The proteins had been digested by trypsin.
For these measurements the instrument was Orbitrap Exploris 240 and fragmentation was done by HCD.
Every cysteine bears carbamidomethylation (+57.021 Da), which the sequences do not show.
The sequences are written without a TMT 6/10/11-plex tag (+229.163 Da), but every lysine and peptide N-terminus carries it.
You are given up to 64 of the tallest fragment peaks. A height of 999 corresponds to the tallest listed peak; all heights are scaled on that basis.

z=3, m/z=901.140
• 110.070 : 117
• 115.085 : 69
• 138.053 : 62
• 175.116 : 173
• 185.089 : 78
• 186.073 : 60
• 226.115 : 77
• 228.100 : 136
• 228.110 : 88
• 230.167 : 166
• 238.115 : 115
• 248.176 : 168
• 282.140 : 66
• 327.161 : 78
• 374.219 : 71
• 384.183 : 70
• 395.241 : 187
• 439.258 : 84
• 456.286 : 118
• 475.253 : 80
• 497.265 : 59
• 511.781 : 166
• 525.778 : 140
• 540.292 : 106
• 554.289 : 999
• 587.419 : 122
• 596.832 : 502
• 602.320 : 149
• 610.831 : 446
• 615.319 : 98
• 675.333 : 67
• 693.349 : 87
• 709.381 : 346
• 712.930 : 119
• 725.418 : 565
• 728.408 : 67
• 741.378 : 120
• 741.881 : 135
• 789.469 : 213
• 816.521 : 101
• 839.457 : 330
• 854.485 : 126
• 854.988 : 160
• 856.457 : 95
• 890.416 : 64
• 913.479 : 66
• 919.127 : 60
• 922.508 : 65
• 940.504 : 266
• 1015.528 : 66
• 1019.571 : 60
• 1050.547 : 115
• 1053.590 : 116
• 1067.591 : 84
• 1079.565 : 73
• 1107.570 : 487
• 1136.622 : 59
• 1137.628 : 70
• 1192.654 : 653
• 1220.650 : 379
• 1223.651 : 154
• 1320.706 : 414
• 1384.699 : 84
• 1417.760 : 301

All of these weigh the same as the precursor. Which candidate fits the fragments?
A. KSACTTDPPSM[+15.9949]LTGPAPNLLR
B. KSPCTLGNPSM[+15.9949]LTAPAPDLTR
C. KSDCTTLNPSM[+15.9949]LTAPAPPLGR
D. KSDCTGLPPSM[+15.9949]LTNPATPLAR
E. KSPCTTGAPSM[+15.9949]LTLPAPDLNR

Option D. Counting the matched b and y ions gives 2 for A, 4 for B, 5 for C, 16 for D and 2 for E.

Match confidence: 0.99
Fragment ions: b6++ (554.289), a7 (1192.654), y7 (725.418), b6 (1107.570), b7++ (610.831), y13-CH4SO (1320.706), b7 (1220.650), y14-CH4SO++ (709.381), y8 (839.457), y14-CH4SO (1417.760), y9 (940.504), b3 (789.469), b3++ (395.241), y1 (175.116), cleaved tag (230.167), y12-CH4SO (1223.651), b7-NH3++ (602.320), b5++ (525.778), y14++ 13C (741.881), b1 (587.419), y14++ (741.378), y4 (456.286), y10 (1053.590), b5 (1050.547), y4-NH3 (439.258), y13 (1384.699), b4++ (475.253), int PS (185.089), int TNPA (384.183), y11-CH4SO 13C (1137.628), int PPS (282.140), y11-CH4SO (1136.622)